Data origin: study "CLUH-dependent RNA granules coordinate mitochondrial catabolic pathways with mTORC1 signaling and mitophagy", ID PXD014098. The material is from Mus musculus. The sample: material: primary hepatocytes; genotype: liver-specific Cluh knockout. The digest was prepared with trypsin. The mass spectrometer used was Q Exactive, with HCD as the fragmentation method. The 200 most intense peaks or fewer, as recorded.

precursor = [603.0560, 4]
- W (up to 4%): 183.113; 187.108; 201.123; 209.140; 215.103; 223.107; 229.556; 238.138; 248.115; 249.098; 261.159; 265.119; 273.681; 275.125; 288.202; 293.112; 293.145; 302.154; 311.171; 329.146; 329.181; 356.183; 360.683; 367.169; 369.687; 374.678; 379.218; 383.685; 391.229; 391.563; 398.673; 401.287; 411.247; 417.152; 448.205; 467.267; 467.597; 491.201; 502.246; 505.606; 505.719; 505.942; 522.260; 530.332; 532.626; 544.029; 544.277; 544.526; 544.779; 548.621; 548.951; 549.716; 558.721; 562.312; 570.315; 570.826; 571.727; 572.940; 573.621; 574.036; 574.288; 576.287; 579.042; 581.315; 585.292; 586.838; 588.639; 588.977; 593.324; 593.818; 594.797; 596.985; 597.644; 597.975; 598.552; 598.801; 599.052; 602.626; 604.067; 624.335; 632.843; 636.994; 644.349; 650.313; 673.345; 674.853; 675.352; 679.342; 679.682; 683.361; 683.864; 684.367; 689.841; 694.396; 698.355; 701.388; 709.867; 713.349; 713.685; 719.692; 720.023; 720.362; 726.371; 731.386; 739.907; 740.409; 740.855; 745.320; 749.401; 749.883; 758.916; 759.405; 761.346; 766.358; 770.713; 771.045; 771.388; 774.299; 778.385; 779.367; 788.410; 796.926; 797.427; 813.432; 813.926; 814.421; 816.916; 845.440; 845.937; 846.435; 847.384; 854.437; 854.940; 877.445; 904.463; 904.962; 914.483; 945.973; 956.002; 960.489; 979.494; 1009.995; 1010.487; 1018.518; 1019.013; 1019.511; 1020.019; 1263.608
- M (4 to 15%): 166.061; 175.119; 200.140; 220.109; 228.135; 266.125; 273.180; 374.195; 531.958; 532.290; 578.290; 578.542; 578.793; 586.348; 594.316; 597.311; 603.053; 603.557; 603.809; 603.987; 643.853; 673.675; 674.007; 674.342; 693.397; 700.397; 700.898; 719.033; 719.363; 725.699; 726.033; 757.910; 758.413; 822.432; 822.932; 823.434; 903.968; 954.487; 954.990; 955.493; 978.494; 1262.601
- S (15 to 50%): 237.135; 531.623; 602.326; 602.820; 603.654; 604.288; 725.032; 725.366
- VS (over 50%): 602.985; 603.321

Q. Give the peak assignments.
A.
y1	175.119
y2	288.202
y3	401.287
y4	530.332
y5	693.397
y6 2+	411.247
y9 2+	586.348
y9 3+	391.229
y10 2+	643.853
y11 2+	700.397
y11 3+	467.267
y12 2+	757.910
y12 3+	505.606
y13 2+	822.432
y13 3+	548.621
y14 2+	903.968
y15 2+	954.487
y16 2+	1018.518
y16 3+	679.342
y17 3+	725.032
y17 4+	544.029
y18 3+	770.713
y18 4+	578.290
b2	237.135
b3	374.195
b4	502.246
b5 2+	302.154
b6	766.358
b6 2+	383.685
b7 2+	448.205
b8 2+	505.719
b14 3+	572.940
y12-NH3 2+	749.401
y13-H2O 2+	813.432
y15-NH3 2+	945.973
y16-NH3 2+	1009.995
b3-H2O	356.183
b5-H2O	585.292
b5-H2O 2+	293.145
b6-H2O 2+	374.678
a2	209.140
precursor-H2O 4+	598.552
precursor-NH3 4+	598.801
int TY	265.119
int HQ	266.125
int HH	275.125
int YE	293.112
b2 iso1	238.138
y9 3+ iso1	391.563
y11 3+ iso1	467.597
y12 3+ iso1	505.942
y13 3+ iso1	548.951
y18 4+ iso1	578.542
y18 4+ iso2	578.793
y18 4+ iso3	579.042
precursor-NH3 4+ iso1	599.052
y10 2+ iso1	644.349
y16 3+ iso1	679.682
y5 iso1	694.396
y11 2+ iso1	700.898
y17 3+ iso1	725.366
y17 3+ iso2	725.699
y17 3+ iso3	726.033
y12 2+ iso1	758.413
y12 2+ iso2	758.916
y18 3+ iso1	771.045
y13 2+ iso1	822.932
y13 2+ iso2	823.434
y14 2+ iso1	904.463
y14 2+ iso2	904.962
y15 2+ iso1	954.990
y15 2+ iso2	955.493
y15 2+ iso3	956.002
y16 2+ iso1	1019.013
y16 2+ iso2	1019.511
y16 2+ iso3	1020.019

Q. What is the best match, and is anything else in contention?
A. VHHQTYEDIDRHGKYELLR, probability 99%